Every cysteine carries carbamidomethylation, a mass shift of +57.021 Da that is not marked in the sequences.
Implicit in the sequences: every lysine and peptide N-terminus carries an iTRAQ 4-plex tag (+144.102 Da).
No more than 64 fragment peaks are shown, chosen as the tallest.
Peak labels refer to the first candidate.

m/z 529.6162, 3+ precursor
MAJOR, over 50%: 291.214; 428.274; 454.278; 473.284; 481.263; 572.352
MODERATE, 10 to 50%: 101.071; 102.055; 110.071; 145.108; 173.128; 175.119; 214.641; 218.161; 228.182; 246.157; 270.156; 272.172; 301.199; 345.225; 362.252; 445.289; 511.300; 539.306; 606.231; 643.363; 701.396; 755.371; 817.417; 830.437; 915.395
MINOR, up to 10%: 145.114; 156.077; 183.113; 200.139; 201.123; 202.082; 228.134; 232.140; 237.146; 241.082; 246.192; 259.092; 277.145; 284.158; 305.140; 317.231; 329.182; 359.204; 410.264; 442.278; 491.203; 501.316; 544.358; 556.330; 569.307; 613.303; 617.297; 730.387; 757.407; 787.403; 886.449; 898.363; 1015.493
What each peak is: 291.214 (y(1)); 428.274 (y(2)); 214.641 (y(2) 2+); 556.330 (y(3)); 643.363 (y(4)); 757.407 (y(5)); 886.449 (y(6)); 1015.493 (y(7)); 246.157 (b(1)); 345.225 (b(2)); 473.284 (b(3)); 572.352 (b(4)); 701.396 (b(5)); 830.437 (b(6)); 410.264 (y(2)-H2O); 539.306 (y(3)-NH3); 270.156 (y(3)-NH3 2+); 613.303 (y(9)-NH3 2+); 218.161 (a(1)); 317.231 (a(2)); 445.289 (a(3)); 544.358 (a(4)); 200.139 (internal-VQ-CO); 202.082 (internal-NS); 228.134 (internal-VQ); 241.082 (internal-EE-H2O); 259.092 (internal-EE); 101.071 (imm Q); 102.055 (imm E); 110.071 (imm H); 145.108 (tag ion)
Leading candidate: TVQVEENSQHK
P(correct): 99%
Mods: only the fixed ones
Molecular formula: C61[13C]6H111N19[15N]2O23
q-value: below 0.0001
Organism: Mus musculus
Order not shown by the fragments: none

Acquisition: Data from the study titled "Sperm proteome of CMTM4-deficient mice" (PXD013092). This sample is of Mus musculus origin. Recorded for this sample: material: sperm; itraq mix: Cmtm4 knockout and wild type. Peptides were generated by digestion with trypsin. Instrument used: Q Exactive.